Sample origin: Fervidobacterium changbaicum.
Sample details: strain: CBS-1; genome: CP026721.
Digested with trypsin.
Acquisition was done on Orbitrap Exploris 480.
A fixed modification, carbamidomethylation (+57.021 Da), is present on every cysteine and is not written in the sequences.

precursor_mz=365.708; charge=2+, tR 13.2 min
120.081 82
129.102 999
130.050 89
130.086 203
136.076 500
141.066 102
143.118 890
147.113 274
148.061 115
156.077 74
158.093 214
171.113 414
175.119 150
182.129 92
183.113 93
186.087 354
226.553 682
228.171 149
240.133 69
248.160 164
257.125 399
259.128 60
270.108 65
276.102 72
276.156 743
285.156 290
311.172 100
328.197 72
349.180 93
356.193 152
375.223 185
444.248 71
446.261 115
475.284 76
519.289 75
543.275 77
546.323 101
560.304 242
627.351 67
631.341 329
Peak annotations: y1-H2O (129.102); a2 (143.118); y2 (276.156); b2 (171.113); ANA internal (257.125); AN internal (186.087); y6 (631.341); b3 (285.156); y1 (147.113); y5 (560.304); AN-CO internal (158.093); y1-NH3 (130.086); y3 (375.223); b4 (356.193); y4 (446.261); y5-NH3 (543.275); a4 (328.197); y2-NH3 (259.128)
Ranking: {"VANAVEK": 0.99}
Modifications: none; Calculated mass: 729.4021 Da; Share of listed intensity explained: 66%; Cleavages seen: 6 of 6; Neutral mass: 729.401 Da